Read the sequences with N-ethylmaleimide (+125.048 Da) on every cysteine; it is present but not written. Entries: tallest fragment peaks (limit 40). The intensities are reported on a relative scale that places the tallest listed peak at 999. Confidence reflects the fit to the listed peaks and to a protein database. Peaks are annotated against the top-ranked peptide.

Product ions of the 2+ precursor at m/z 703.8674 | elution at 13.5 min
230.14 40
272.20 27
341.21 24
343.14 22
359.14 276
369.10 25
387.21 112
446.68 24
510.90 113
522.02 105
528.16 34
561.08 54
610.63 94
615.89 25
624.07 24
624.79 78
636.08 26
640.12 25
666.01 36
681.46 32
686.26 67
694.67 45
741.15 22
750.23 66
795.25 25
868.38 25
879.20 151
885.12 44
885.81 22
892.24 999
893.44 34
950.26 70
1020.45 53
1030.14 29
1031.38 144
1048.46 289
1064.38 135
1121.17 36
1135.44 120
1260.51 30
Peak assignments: y6 = 795.25, y7 +P = 892.24, y7++ = 446.68, y8 +K = 1020.45, y8++ = 510.90, y9++ +T = 561.08, y10++ +V = 610.63, b4 = 387.21, b7 +KPE = 741.15, b4-H2O = 369.10, a4 = 359.14, p-H2O++ = 694.67
Hits:
#1 GEVTKPETINYR | 0.99
Mods: none
Error: +0.1 ppm
Matched intensity: 51%
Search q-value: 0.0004

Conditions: Digestion was done with trypsin. How were the spectra acquired? On Orbitrap Fusion Lumos, using CID. The fragment scans are low resolution (about ±0.5 m/z).